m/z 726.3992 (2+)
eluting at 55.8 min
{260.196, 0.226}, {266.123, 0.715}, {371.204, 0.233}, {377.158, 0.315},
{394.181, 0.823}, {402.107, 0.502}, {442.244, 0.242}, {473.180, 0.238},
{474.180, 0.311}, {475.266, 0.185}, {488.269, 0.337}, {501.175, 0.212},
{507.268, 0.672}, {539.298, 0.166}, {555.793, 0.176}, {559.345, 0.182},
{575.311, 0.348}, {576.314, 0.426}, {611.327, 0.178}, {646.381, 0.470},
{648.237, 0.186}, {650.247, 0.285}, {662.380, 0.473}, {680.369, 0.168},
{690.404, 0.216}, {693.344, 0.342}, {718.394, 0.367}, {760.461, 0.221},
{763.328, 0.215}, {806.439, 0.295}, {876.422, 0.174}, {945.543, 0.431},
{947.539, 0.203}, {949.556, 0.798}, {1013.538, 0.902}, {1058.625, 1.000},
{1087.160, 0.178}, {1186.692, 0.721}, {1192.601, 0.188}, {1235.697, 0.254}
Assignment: [+57.0215]-AHQLWLSVEALK, probability 80% or none of these, probability 20%
Matched peaks: 1058.625 [y9] | 394.181 [b3] | 1186.692 [y10] | 266.123 [b2] | 507.268 [b4] | 662.380 [y11^2] | 646.381 [y6] | 945.543 [y8] | 693.344 [b5] | 377.158 [b3-17] | 806.439 [b6] | 260.196 [y2] | 1192.601 [b10] | 559.345 [y5] | 876.422 [b7-17]

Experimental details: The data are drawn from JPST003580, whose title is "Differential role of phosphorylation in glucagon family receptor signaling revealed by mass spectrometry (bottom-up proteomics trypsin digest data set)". The material is from Homo sapiens. Experimental condition: strain: FreeStyle 293-F; material: cells; treatment: biotinylated GCGR agonist; dose: 1 µM; time: 10 min. Peptides were generated by digestion with trypsin.